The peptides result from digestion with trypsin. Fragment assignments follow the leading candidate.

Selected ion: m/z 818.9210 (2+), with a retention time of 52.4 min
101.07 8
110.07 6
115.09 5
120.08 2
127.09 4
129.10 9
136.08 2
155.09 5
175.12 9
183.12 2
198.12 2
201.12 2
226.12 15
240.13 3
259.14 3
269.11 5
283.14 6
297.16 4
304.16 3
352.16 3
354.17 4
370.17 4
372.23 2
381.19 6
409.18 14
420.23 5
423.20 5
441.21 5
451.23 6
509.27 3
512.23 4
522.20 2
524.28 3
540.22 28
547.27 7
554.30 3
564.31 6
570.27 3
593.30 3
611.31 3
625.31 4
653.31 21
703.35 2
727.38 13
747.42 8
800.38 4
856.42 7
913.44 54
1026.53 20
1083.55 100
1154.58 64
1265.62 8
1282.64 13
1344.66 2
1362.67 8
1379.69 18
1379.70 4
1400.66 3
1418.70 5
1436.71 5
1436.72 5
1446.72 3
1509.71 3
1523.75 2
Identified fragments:
304.16 → y2
451.23 → y3
564.31 → y4
727.38 → y5
856.42 → y6
913.44 → y7
1026.53 → y8
1083.55 → y9
1154.58 → y10
1282.64 → y11
1379.69 → y12
1436.72 → y13
1523.75 → y14
554.30 → b6
611.31 → b7
1265.62 → y11-NH3
1362.67 → y12-NH3
1418.70 → y13-H2O
593.30 → b7-H2O
198.12 → int(PQ-CO)
226.12 → int(PQ)
283.14 → int(GPQ)
297.16 → int(PQA)
354.17 → int(GPQA)
370.17 → int(SGPQ)
524.28 → int(PQAGLG)
101.07 → imm. Q
120.08 → imm. F
136.08 → imm. Y
Interpretation: LSGPQAGLGEYLFER - very high
Modifications: none
Theoretical neutral mass: 1635.8257 Da
Precursor mass error: +1.1 ppm
Bonds covered: 13 of 14
Precursor neutral mass: 1635.827 Da
Residues the ladder does not order: E14-R15